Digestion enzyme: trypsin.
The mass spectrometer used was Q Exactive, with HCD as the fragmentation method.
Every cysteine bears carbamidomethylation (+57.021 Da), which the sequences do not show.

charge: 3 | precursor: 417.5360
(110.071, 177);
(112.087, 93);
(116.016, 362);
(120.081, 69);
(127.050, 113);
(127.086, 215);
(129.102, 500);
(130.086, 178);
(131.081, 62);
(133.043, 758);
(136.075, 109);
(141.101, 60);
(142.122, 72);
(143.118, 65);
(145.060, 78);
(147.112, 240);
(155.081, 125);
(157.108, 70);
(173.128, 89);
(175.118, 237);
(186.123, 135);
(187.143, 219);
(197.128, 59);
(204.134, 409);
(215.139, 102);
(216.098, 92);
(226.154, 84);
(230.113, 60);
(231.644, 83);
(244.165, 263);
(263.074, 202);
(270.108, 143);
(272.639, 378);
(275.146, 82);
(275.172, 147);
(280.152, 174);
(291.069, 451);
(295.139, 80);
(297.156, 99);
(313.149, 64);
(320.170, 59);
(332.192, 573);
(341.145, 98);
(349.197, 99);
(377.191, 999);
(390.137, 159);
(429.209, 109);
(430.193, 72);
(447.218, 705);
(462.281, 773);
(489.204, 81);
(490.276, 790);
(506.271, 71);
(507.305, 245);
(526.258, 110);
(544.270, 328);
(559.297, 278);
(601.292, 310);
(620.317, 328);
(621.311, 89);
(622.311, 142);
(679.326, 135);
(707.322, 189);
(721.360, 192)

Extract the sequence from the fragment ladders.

The neutral mass calculated from the precursor m/z 417.5360 and charge 3+ is 1249.586 Da.

y series, C-terminal residue first, counted from water plus a proton (19.018):
y1 147.112: +128.094 = K
y2 204.134: +57.022 = G
y3 275.172: +71.038 = A
y4 332.192: +57.020 = G
y5 447.218: +115.026 = possibly D
y6 544.270: +97.052 = P
y7 601.292: +57.022 = G
Delta mass, final y ion to intact peptide (MH+): 649.30 = a gap of unknown composition

b series, read from the N-terminus, beginning at a proton (1.007):
b2 320.170: +319.163 = a gap that could be R + Y
b3 377.191: +57.021 = G
b4 490.276: +113.085 = L/I
b6 707.322: +217.046 = a gap that could be C(+57.02) + G

Between the cleavages of b 490.276 and y 601.292, by the precursor mass: 160.03 = C(+57.02)

Together the steps give <319.163>GLCGP<115.026>GAGK, with each open stretch written as its mass. Each L may be isoleucine.

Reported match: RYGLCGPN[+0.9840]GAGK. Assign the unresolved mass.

RY accounts for the 319.163 gap (calc. 319.164).
N[+0.9840] accounts for the 115.026 gap (calc. 115.027).
Calculated mass 1249.587 Da; observed 1249.586 Da.

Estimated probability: 99%
What each peak is: 112.087 (imm R-NH3), 127.086 (internal GP-CO), 129.102 (y(1)-H2O+), 130.086 (y(1)-NH3+), 133.043 (imm C(cam)), 136.075 (imm Y), 147.112 (y(1)+), 155.081 (internal GP), 186.123 (y(2)-H2O+), 204.134 (y(2)+), 270.108 (internal GPN[+0.9840]), 272.639 (y(6)++), 275.172 (y(3)+), 320.170 (b(2)+), 332.192 (y(4)+), 341.145 (internal PN[+0.9840]GA), 349.197 (a(3)+), 377.191 (b(3)+), 430.193 (y(5)-NH3+), 447.218 (y(5)+), 462.281 (a(4)+), 490.276 (b(4)+), 544.270 (y(6)+), 601.292 (y(7)+), 707.322 (b(6)+)